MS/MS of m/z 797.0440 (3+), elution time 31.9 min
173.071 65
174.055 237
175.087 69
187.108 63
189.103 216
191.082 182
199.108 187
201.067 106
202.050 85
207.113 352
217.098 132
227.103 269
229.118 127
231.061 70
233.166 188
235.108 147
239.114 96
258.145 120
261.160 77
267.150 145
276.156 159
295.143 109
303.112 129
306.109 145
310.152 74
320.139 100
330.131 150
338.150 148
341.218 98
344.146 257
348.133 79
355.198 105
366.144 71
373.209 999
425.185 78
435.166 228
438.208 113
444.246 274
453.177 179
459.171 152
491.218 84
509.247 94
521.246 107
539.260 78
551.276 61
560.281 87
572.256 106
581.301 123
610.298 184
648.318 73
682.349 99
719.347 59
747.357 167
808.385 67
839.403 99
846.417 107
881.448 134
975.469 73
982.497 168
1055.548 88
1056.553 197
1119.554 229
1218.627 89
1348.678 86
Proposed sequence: FLFM(+15.99)ANGIM(+15.99)RNSELSSDAPEK, strong, 90%
Modified residues: oxidation on M4 and oxidation on M9
Calculated mass: 2388.1090 Da
Share of listed intensity explained: 23%
Cleavages seen: 6 of 20
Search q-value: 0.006
Protein: WRKY domain-containing protein (LOC100796545, K7KJI0)
Organism: Glycine max
Observed mass: 2388.110 Da
Interpreted peaks: y3++ at 187.108, a2 at 233.166, y2-H2O at 258.145, b2 at 261.160, y2 at 276.156, y3-H2O at 355.198, y3 at 373.209, y4 at 444.246, y8 at 846.417, y9 at 975.469

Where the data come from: The sample originates from Glycine max. The sample: strain: Williams 82; material: stem; genotype: GmIFS2-YFP transgenic; treatment: Sclerotinia sclerotiorum infection; extract: anti-GFP co-immunoprecipitation. The digest was prepared with trypsin. Acquired on Q Exactive.